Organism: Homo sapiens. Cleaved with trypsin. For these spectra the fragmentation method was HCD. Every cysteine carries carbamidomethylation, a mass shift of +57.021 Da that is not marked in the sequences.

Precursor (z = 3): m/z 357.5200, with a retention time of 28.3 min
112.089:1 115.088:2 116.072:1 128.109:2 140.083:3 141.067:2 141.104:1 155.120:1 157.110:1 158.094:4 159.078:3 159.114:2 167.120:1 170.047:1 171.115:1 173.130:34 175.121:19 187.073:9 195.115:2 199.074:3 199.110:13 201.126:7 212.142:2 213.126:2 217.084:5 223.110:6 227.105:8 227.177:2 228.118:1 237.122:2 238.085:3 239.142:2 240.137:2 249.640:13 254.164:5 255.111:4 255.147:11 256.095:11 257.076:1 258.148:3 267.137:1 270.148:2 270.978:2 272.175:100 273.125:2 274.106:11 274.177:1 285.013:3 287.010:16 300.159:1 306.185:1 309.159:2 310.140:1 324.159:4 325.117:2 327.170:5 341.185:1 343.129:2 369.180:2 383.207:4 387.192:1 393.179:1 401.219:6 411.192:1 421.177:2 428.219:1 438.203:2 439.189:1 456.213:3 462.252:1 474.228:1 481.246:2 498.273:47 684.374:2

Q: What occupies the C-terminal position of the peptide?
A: Arginine, R.

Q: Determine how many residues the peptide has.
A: Residues: 10.

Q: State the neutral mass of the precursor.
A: 1069.538 Da [(m/z − 1.00728) × 3].

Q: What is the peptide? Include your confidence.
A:
1) SIGESVPEPR | 0.99

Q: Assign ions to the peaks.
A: 112.089 (Imm-R-NH3) | 157.110 (y1-H2O) | 158.094 (y1-NH3) | 159.078 (int GE-CO) | 171.115 (int IG) | 173.130 (a2) | 175.121 (y1) | 187.073 (int GE) | 199.074 (int ES-H2O) | 199.110 (int PE-CO) | 201.126 (b2) | 217.084 (int ES) | 227.105 (int PE) | 240.137 (b3-H2O) | 249.640 (y4++) | 254.164 (y2-H2O) | 255.147 (y2-NH3) | 256.095 (int GES-H2O) | 258.148 (b3) | 272.175 (y2) | 274.106 (int GES) | 300.159 (int IGE) | 324.159 (int PEP) | 369.180 (b4-H2O) | 383.207 (y3-H2O) | 387.192 (b4) | 401.219 (y3) | 456.213 (b5-H2O) | 474.228 (b5) | 481.246 (y4-NH3) | 498.273 (y4) | 684.374 (y6)

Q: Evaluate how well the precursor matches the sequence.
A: Calculated m/z 357.5207 implies an error of -2.1 ppm.